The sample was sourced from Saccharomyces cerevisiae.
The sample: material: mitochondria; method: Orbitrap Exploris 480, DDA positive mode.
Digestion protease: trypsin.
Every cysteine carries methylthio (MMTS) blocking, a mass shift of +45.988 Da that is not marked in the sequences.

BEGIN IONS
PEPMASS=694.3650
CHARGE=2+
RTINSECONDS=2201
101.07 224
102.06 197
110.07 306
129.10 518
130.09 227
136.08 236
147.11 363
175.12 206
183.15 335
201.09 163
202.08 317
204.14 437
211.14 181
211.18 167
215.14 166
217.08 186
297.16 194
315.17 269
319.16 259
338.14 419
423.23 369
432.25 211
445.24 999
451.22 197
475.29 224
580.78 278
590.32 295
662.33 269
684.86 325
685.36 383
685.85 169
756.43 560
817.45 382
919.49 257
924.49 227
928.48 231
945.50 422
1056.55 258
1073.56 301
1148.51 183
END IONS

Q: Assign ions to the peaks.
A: y1 +K (147.11) | y4 +SQL (475.29) | y5 +D (590.32) | y7 +NI (817.45) | y8 +Q (945.50) | y9 +Q (1073.56) | b2 +NS (202.08) | b3 +L (315.17) | y1-H2O (129.10) | y1-NH3 (130.09) | y8-NH3 (928.48) | b3-H2O (297.16) | precursor-H2O^2+ (685.36) | precursor-NH3^2+ (685.85) | imm. Q (101.07)

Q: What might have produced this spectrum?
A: NSLQQNIDSQLK
Certainty: high

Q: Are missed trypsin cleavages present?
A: Missed cleavages: none.